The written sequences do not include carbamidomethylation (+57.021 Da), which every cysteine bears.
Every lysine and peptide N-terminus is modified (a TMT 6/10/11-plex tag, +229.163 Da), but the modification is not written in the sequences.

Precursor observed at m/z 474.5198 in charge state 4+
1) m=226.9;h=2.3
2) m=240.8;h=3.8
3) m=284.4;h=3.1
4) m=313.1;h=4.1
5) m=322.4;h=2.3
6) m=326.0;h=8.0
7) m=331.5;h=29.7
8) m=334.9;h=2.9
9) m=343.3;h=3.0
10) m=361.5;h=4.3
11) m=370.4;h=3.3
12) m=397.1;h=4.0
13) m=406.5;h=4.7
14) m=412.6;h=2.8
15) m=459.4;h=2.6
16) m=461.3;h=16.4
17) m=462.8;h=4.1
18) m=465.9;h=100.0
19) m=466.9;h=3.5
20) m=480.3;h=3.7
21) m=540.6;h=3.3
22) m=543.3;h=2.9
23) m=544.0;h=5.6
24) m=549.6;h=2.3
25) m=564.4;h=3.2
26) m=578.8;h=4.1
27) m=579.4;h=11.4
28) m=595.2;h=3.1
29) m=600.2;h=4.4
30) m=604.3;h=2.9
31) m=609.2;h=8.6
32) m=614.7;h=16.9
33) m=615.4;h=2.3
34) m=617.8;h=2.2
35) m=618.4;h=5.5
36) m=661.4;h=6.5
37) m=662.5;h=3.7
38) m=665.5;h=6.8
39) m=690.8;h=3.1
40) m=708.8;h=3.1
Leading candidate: IHSTAAWTHPSTK (prob. 99%)
Modified residues: only the fixed ones
Molecular formula: C80[13C]8H137N21[15N]2O23
Calculated monoisotopic mass: 1894.0467 Da
Mass error: +1.8 ppm
Intensity explained: 24%
Bonds covered: 5 of 12
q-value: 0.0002
Source protein: Mitogen-activated protein kinase kinase kinase kinase 1 (MAP4K1, Q92918)
Residues: 498-510
Organism: Homo sapiens
Peak assignments: y4^2 = 331.5 | b1 = 343.3 | b2 = 480.3 | y3 = 564.4 | b9-H2O^2 = 609.2 | y9^2 = 614.7 | y4 = 661.4 | y4 isotope = 662.5

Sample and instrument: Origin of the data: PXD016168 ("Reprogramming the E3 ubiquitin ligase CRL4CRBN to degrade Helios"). The sample material stems from Homo sapiens. Sample conditions: run type: fraction series; strain: Jurkat; material: cells; health: T-cell acute lymphoblastic leukemia cell line; time: 4 hours; tmt channels: vehicle (DMSO) x3, ALV1 1 µM, ALV2 1 µM; fraction: 24. The sample was digested using trypsin. MS instrument: Orbitrap Fusion Lumos | fragmentation: CID. Fragment masses are of low resolution, good to about 0.5 m/z.